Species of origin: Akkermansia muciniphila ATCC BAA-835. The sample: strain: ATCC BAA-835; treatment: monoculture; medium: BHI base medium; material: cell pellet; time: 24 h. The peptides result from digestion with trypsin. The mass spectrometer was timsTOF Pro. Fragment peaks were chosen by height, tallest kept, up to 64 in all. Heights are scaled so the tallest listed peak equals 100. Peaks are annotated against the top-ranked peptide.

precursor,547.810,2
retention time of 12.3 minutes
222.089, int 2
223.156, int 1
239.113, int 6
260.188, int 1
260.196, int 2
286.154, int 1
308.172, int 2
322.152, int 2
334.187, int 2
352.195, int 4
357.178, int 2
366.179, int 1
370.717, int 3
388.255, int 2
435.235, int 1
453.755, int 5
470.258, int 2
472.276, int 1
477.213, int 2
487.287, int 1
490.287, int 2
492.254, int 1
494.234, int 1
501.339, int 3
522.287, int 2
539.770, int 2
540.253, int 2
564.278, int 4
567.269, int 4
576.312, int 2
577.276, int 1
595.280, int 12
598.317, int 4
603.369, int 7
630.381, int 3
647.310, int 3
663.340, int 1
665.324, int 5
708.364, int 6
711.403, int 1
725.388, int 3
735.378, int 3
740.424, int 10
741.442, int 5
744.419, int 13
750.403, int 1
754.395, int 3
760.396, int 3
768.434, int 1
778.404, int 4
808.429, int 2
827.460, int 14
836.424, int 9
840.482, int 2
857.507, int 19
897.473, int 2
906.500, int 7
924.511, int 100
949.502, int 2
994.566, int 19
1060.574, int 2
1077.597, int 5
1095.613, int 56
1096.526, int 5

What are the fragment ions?
y2 +LK 260.196, y4 +ET 490.287, y5 +I 603.369, y6 +H 740.424, y6++ 370.717, y7 +S 827.460, y8 +P 924.511, b5 492.254, y4-H2O 472.276, y8-H2O 906.500, y8-H2O++ 453.755, internal PSH 322.152, internal IPSH 435.235, internal PSHIE 564.278, internal PSHIET 665.324

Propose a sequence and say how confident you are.
GIPSHIETLK, 99%
Likely co-fragmented peptide: THLNELQLK (2+), giving b2 239.113, b3 352.195, y3 388.255, y4 501.339, b5 595.280, y5 630.381, b6 708.364, y6 744.419, b7 836.424, y7 857.507, b8 949.502, y8 994.566